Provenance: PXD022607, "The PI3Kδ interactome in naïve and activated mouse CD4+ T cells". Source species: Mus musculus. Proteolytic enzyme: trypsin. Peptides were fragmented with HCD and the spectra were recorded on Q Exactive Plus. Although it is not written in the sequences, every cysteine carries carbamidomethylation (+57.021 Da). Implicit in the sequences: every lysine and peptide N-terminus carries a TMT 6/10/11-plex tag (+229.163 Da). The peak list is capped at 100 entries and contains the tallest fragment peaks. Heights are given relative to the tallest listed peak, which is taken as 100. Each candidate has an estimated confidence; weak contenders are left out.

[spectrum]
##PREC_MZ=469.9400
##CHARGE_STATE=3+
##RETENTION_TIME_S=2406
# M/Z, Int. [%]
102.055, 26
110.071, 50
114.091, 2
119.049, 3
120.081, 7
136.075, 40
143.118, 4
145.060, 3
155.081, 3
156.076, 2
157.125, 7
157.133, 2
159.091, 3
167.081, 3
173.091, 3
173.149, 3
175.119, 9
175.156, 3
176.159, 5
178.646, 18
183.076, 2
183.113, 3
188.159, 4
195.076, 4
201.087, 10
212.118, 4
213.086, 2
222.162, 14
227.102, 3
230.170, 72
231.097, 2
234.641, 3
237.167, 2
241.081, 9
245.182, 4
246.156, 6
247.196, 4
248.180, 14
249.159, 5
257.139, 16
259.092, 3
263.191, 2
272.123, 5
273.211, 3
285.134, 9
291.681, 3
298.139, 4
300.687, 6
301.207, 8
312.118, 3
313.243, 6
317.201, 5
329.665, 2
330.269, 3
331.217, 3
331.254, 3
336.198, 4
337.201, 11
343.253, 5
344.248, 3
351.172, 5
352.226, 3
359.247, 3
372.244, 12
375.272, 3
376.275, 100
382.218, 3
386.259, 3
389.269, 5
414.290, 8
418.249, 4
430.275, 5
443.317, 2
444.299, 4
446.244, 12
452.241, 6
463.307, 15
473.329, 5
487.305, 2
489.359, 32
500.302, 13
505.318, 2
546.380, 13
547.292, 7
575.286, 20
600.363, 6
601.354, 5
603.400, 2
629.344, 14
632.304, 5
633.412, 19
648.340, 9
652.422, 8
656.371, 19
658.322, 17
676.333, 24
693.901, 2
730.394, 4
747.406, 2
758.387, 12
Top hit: SEETVSGLK - confident, 99%
Calculated monoisotopic mass: 1406.8023 Da; Mass error: -2.9 ppm; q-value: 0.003; Measured neutral mass: 1406.798 Da
Labelled peaks: 102.055 is immonium E | 230.170 is tag ion | 245.182 is y(2)²⁺ | 317.201 is b(1) | 359.247 is y(1)-NH3 | 376.275 is y(1) | 418.249 is a(2) | 446.244 is b(2) | 489.359 is y(2) | 546.380 is y(3) | 547.292 is a(3) | 575.286 is b(3) | 633.412 is y(4) | 648.340 is a(4) | 658.322 is b(4)-H2O | 676.333 is b(4)